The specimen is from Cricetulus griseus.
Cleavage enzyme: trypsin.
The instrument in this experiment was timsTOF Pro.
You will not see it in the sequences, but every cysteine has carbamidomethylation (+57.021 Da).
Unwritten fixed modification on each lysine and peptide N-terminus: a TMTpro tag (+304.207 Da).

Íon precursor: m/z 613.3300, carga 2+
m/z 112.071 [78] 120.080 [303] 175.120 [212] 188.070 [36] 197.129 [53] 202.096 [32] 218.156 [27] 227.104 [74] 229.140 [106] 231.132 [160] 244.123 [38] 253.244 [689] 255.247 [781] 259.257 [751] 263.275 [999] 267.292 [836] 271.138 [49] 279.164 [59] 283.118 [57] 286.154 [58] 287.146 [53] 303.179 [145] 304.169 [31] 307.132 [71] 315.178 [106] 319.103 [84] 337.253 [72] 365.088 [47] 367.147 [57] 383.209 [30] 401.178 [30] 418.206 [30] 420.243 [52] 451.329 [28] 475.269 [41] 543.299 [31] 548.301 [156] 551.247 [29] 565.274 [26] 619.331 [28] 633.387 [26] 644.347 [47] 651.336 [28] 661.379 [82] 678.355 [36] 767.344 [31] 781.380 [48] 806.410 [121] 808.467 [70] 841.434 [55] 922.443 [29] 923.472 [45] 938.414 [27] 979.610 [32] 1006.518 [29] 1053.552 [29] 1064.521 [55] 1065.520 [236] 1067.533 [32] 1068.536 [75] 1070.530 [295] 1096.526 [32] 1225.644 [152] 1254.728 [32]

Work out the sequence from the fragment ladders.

From precursor m/z 613.3300 and charge 2+, the neutral mass comes to 1224.645 Da.

y-ion ladder, read starting at the C-terminus, from H2O plus a proton (19.018):
y1 175.120: +156.102 = R
y2 303.179: +128.059 = Q
y3 418.206: +115.027 = D
y4 565.274: +147.068 = F
y5 678.355: +113.081 = L/I
y6 806.410: +128.055 = Q
Gap between the last y ion and the whole peptide (MH+): 419.24 = D with the terminal +304.21

b ions: N-terminus first, starting mass one proton (1.007):
b1 420.243: +419.236 = D with the terminal +304.21
b2 548.301: +128.058 = Q
b3 661.379: +113.078 = L/I
b4 808.467: +147.088 = F
MH+ less water exceeds the last b ion by 399.18, corresponding to a stretch of undetermined residues

Result: DQLFDQR, 1224.642 Da (calculated). The ladders do not distinguish L from I.

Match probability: 99%
Annotation: 175.120 (y1), 303.179 (y2), 418.206 (y3), 565.274 (y4), 678.355 (y5), 806.410 (y6), 420.243 (b1), 548.301 (b2), 661.379 (b3), 808.467 (b4), 923.472 (b5), 286.154 (y2-NH3), 401.178 (y3-NH3), 644.347 (b3-NH3), 633.387 (a3), 1225.644 (prec), 120.080 (immonium F)